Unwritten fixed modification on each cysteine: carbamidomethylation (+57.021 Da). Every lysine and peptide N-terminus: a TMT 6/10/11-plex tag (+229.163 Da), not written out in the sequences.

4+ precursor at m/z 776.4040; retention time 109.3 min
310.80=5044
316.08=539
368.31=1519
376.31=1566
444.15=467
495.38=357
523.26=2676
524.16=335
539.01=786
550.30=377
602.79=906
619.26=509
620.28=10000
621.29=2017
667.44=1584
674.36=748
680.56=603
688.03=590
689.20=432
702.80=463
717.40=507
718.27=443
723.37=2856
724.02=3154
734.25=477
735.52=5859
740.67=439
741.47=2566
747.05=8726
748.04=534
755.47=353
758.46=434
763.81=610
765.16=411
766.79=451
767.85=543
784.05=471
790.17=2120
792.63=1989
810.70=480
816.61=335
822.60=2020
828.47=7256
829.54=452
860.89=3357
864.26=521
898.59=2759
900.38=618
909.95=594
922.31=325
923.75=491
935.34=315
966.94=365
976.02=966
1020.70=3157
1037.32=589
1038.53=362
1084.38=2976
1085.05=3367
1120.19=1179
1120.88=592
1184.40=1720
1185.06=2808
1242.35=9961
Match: ALLFSNNSQELHPDPFQAEDPFK
Probability correct: 0.99
PTMs: only the fixed ones
Precursor error: +0.2 ppm
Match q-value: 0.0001
Species: Mus musculus
Order taken from the database: A1-F4, S5-Q9, P13-D14, P15-F16
Fragment ions:
m/z 310.80: y3^2
m/z 368.31: y4^2
m/z 376.31: y1
m/z 523.26: y2
m/z 524.16: y2 M+1
m/z 602.79: b9^2
m/z 620.28: y3
m/z 621.29: y3 M+1
m/z 667.44: b10^2
m/z 674.36: b4
m/z 717.40: y4-H2O
m/z 724.02: b11^2
m/z 735.52: y4
m/z 792.63: b12^2
m/z 898.59: b14^2
m/z 935.34: y6
m/z 1020.70: b16^2
m/z 1085.05: b17^2
m/z 1120.19: b18^2
m/z 1185.06: b19^2
m/z 1242.35: b20^2

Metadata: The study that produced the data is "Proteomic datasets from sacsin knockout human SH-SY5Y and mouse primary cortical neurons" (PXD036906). The sample is from Mus musculus. Cleavage enzyme: trypsin. Which fragmentation method? CID. The fragment scans are low resolution (about ±0.5 m/z).